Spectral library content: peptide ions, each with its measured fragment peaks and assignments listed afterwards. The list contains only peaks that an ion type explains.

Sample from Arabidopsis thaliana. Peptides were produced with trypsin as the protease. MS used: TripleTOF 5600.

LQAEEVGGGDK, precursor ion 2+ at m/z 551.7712
129.101 | 0.05 <y1-H2O>
130.089 | 0.03 <y1-NH3>
225.126 | 0.10 <b2-NH3>
241.083 | 0.05 <int(EE-H2O)>
242.149 | 0.24 <b2>
259.095 | 0.03 <int(EE)>
312.122 | 0.04 <int(AEE-H2O)>
313.189 | 0.05 <b3>
319.164 | 0.05 <y3>
330.129 | 0.04 <int(AEE)>
376.185 | 0.07 <y4>
415.197 | 0.02 <y5-H2O>
433.204 | 0.25 <y5>
486.221 | 0.05 <y10-H2O 2+>
495.223 | 0.02 <y10 2+>
532.275 | 0.19 <y6>
543.263 | 0.03 <precursor-NH3 2+>
661.320 | 0.11 <y7>
670.338 | 0.01 <b6>
772.350 | 0.05 <y8-H2O>
790.361 | 0.13 <y8>
843.387 | 0.01 <y9-H2O>
861.393 | 1.00 <y9>
972.431 | 0.14 <y10-NH3>
989.451 | 0.04 <y10>
Assignment confidence: 99%

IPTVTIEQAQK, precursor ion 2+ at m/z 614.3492
211.139 | 0.25 <b2>
312.197 | 0.25 <b3>
457.246 | 0.25 <y4-NH3>
512.307 | 0.25 <b5>
557.802 | 0.99 <y10 2+>
716.390 | 0.50 <y6>
817.434 | 0.99 <y7>
916.499 | 0.62 <y8>
1017.550 | 1.00 <y9>
1114.604 | 0.25 <y10>
Assignment confidence: 99%

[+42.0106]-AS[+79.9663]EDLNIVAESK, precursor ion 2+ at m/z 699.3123
130.085 | 0.13 <y1-NH3>
234.141 | 0.21 <y2>
312.118 | 0.39 <b3-H3PO4>
343.163 | 0.19 <int(DLN)>
427.141 | 0.70 <b4-H3PO4>
434.224 | 0.81 <y4>
540.234 | 0.49 <b5-H3PO4>
646.385 | 0.19 <y6>
650.332 | 0.43 <precursor-H3PO4 2+>
654.272 | 0.21 <b6-H3PO4>
760.411 | 1.00 <y7>
865.331 | 0.47 <b7>
866.419 | 0.21 <b8-H3PO4>
964.421 | 0.32 <b8>
988.538 | 0.40 <y9>
1035.458 | 0.13 <b9>
Assignment confidence: 99%

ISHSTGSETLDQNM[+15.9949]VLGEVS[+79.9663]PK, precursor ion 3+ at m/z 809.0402
201.126 | 0.07 <b2>
411.162 | 0.28 <y3>
412.260 | 0.19 <y4-H3PO4>
528.253 | 0.14 <y9 2+>
585.274 | 0.14 <y10 2+>
598.318 | 0.31 <y6-H3PO4>
696.298 | 1.00 <y6>
706.810 | 0.15 <y12 2+>
711.396 | 0.34 <y7-H3PO4>
759.323 | 0.24 <b14 2+>
799.353 | 0.21 <b8>
803.372 | 0.17 <precursor-NH3 3+>
882.401 | 0.12 <b9-H2O>
900.412 | 0.20 <b9>
908.435 | 0.29 <y8>
1013.488 | 0.18 <b10>
1128.533 | 0.07 <b11>
1599.675 | 0.19 <b15-NH3>
Assignment confidence: 99%

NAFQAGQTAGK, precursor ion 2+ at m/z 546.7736
120.080 | 0.42 <immonium F>
130.088 | 0.10 <y1-NH3>
147.111 | 0.14 <y1>
158.089 | 0.21 <a2>
186.084 | 0.11 <b2>
275.172 | 0.13 <y3>
333.153 | 0.35 <b3>
538.268 | 0.08 <precursor-NH3 2+>
561.304 | 0.60 <y6>
614.334 | 0.10 <y7-H2O>
632.333 | 0.86 <y7>
742.397 | 0.16 <y8-H2O>
743.358 | 0.37 <y8-NH3>
760.392 | 0.63 <y8>
890.432 | 0.06 <y9-NH3>
907.460 | 1.00 <y9>
Assignment confidence: 99%